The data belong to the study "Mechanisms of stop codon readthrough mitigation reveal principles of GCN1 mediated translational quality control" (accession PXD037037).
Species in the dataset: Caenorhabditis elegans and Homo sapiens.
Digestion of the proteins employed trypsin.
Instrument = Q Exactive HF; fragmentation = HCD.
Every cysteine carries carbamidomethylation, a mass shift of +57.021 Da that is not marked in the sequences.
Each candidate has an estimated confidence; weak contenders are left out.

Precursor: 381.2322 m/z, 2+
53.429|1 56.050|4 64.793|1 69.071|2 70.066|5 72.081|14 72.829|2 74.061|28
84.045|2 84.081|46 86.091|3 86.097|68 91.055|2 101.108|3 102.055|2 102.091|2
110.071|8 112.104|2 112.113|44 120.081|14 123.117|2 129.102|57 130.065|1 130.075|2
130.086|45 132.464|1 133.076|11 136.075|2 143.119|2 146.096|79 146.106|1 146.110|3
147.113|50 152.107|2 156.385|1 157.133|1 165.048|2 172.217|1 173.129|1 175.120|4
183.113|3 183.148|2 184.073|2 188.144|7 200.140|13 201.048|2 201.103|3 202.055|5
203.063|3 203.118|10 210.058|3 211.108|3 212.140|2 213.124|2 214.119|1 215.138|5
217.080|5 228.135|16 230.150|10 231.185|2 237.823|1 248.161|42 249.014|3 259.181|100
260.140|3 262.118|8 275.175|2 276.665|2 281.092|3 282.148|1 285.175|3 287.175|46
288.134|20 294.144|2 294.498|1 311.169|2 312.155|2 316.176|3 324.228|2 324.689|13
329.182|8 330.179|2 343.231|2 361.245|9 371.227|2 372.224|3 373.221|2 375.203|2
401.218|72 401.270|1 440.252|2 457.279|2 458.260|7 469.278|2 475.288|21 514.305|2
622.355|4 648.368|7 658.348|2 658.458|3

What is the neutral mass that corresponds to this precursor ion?
760.450 Da, which is the difference m/z − 1.00728 multiplied by 2.

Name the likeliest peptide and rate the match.
TKGNLTK
Reliability: high, 90%
Also possible: nothing close

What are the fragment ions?
74.061 (a(1)); 84.081 (imm. K-NH3); 86.097 (imm. L/I); 101.108 (imm. K); 129.102 (y(1)-H2O); 130.086 (y(1)-NH3); 147.113 (y(1)); 200.140 (int. NL-CO); 212.140 (b(2)-H2O); 213.124 (b(2)-NH3); 215.138 (int. LT); 228.135 (int. NL); 230.150 (b(2)); 248.161 (y(2)); 259.181 (a(3)); 287.175 (b(3)); 329.182 (int. NLT); 343.231 (y(3)-H2O); 361.245 (y(3)); 372.224 (precursor-H2O++); 373.221 (a(4)); 401.218 (b(4)); 457.279 (y(4)-H2O); 458.260 (y(4)-NH3); 475.288 (y(4))

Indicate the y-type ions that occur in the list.
y1, y2, y3 and y4.

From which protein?
Transcription factor sma-9 (sma-9, Q7JM44, Caenorhabditis elegans), residues 1486 to 1492 (other genes whose proteins hold it: 3).

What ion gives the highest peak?
m/z 259.181 = a(3); the first 3 residues (TKG), charge 1+, minus CO.

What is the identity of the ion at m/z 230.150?
The peak at m/z 230.150 is b(2): the first 2 residues (TK), charge 1+.